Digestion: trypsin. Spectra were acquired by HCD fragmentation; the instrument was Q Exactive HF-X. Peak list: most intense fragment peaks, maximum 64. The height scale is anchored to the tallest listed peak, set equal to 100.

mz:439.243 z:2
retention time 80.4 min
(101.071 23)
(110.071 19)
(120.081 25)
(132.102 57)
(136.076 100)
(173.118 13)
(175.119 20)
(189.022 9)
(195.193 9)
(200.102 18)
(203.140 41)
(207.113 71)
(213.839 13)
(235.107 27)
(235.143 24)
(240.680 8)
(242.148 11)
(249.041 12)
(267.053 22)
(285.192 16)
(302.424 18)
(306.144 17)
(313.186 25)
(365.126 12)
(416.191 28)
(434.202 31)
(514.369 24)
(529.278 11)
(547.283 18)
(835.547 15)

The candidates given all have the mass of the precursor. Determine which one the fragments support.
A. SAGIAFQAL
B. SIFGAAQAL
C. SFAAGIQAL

C, that is, SFAAGIQAL. b and y ions matched in the spectrum: 3 for A, 3 for B and 6 for C.

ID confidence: 99%
Assigned peaks: [(207.113, "a2"), (132.102, "y1"), (203.140, "y2"), (434.202, "b5"), (416.191, "b5-H2O"), (235.107, "b2"), (313.186, "y3-H2O"), (120.081, "immonium F"), (101.071, "immonium Q"), (547.283, "b6"), (200.102, "internal QA"), (306.144, "b3"), (242.148, "internal IQ"), (529.278, "b6-H2O")]